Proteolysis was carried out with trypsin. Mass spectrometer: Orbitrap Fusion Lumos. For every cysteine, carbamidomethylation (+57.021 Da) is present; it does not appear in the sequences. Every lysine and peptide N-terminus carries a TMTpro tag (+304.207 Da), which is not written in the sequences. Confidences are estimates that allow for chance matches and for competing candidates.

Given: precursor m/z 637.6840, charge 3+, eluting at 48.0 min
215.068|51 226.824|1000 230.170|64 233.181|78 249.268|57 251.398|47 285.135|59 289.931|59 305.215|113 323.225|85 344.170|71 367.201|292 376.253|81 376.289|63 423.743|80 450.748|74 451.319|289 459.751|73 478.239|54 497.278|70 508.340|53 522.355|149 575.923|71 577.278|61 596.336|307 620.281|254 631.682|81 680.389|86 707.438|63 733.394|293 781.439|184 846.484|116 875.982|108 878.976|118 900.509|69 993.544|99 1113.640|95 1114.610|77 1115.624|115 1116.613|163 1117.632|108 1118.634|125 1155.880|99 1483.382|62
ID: YGAHIFHTNDK (secure)
Molecular formula: C75[13C]14H133N19[15N]4O23
Error: +0.3 ppm
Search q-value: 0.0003
Observed mass: 1910.030 Da
Fragment assignments: 305.215 is intact tag, 367.201 is b4++, 423.743 is b5++, 450.748 is y5-H2O++, 451.319 is y1+, 459.751 is y5++, 497.278 is b6++, 596.336 is b3+, 631.682 is prec-H2O+++, 680.389 is y3+, 733.394 is b4+, 781.439 is y4+, 846.484 is b5+, 993.544 is b6+